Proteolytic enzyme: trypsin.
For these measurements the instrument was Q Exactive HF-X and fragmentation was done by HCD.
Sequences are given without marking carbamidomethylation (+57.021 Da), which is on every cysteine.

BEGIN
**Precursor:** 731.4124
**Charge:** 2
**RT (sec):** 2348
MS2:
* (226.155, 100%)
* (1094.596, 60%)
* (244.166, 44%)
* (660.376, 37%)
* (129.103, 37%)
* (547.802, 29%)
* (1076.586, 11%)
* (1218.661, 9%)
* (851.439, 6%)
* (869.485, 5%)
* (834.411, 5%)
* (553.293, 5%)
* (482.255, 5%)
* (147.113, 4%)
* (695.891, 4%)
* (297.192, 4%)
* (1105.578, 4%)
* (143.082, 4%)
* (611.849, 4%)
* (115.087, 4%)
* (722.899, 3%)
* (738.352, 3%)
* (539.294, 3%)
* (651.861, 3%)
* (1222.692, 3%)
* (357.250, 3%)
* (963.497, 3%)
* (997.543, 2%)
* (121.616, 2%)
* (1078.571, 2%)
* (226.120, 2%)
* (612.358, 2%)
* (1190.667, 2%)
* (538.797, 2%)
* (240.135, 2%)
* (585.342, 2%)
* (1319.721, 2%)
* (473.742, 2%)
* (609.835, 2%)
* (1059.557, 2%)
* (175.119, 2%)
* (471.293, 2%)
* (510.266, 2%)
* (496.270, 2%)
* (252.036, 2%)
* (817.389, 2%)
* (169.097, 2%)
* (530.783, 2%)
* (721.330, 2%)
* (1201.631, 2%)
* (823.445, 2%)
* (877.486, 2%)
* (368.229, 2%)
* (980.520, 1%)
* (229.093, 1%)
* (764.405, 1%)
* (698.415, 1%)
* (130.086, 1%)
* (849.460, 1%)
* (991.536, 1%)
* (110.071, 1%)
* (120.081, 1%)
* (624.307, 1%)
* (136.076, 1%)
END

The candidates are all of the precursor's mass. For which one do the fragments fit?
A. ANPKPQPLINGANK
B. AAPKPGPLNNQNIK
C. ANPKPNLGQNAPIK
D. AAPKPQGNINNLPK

Candidate D: AAPKPQGNINNLPK.

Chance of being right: 99%
Fragment annotation:
| m/z | ion |
|---|---|
| 147.113 | y1+ |
| 244.166 | y2+ |
| 357.250 | y3+ |
| 471.293 | y4+ |
| 585.342 | y5+ |
| 698.415 | y6+ |
| 869.485 | y8+ |
| 997.543 | y9+ |
| 1094.596 | y10+ |
| 547.802 | y10++ |
| 1222.692 | y11+ |
| 611.849 | y11++ |
| 660.376 | y12++ |
| 695.891 | y13++ |
| 143.082 | b2+ |
| 240.135 | b3+ |
| 368.229 | b4+ |
| 764.405 | b8+ |
| 877.486 | b9+ |
| 991.536 | b10+ |
| 496.270 | b10++ |
| 1105.578 | b11+ |
| 553.293 | b11++ |
| 1218.661 | b12+ |
| 609.835 | b12++ |
| 129.103 | y1-H2O+ |
| 130.086 | y1-NH3+ |
| 226.155 | y2-H2O+ |
| 980.520 | y9-NH3+ |
| 539.294 | y10-NH3++ |
| 651.861 | y12-NH3++ |
| 1201.631 | b12-NH3+ |
| 115.087 | a2+ |
| 1190.667 | a12+ |
| 722.899 | precursor-NH3++ |
| 169.097 | internal AP |
| 226.120 | internal PQ |
| 229.093 | internal NN |
| 297.192 | internal APK |
| 510.266 | internal PQGNI |
| 624.307 | internal PQGNIN |